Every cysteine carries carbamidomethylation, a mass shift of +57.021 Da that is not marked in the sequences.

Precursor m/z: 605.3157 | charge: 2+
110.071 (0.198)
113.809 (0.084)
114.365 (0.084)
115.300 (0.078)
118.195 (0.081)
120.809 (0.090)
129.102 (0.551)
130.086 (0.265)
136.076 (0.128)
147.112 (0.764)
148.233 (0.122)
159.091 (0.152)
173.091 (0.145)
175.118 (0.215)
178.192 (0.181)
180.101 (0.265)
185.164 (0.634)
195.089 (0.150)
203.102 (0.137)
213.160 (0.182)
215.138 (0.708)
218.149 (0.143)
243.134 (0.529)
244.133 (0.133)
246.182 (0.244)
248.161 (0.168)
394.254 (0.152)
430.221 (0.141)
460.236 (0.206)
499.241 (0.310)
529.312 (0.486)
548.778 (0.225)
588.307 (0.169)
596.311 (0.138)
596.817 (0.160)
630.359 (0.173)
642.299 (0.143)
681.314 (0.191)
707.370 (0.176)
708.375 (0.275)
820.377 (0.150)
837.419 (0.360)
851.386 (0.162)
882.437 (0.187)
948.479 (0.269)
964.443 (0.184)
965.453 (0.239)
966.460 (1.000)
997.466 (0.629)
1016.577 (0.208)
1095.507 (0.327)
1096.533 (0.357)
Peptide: IVDDHTPWVK, 0.99
Chemical formula: C56H84N14O16; Theoretical neutral mass: 1208.6190 Da; Mass error: -1.8 ppm; Explained intensity: 45%; Taxon: Homo sapiens; Termini: one end was not made by the enzyme; Residues whose order the peaks leave open: D4-H5, P7-W8
Peak labels: 110.071 -> immonium H | 129.102 -> y1-H2O | 130.086 -> y1-NH3 | 147.112 -> y1 | 159.091 -> immonium W | 185.164 -> a2 | 213.160 -> b2 | 246.182 -> y2 | 499.241 -> y8++ | 529.312 -> y4 | 548.778 -> y9++ | 596.311 -> prec-H2O++ | 596.817 -> prec-H2O++ isotope | 630.359 -> y5 | 681.314 -> b6 | 882.437 -> y7 | 964.443 -> b8 | 997.466 -> y8 | 1096.533 -> y9

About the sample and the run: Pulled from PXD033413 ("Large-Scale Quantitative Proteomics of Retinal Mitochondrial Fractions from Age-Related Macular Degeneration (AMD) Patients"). Sample species: Homo sapiens. RPE pellets freeze/thawed, differential centrifugation to organelle-enriched fraction; surfactant cocktail extraction, precipitation, on-pellet tryptic digestion; nano-LC (65 cm C18, 180 min) Orbitrap Fusion Lumos DDA, HCD, 240k MS1 (IonStar label-free). Conditions of this sample: material: retinal pigment epithelium, organelle-enriched fraction; clinical group: no AMD (Minnesota Grading System stage 1). The proteins were cleaved with trypsin. The mass spectrometer used for acquisition was Orbitrap Fusion Lumos.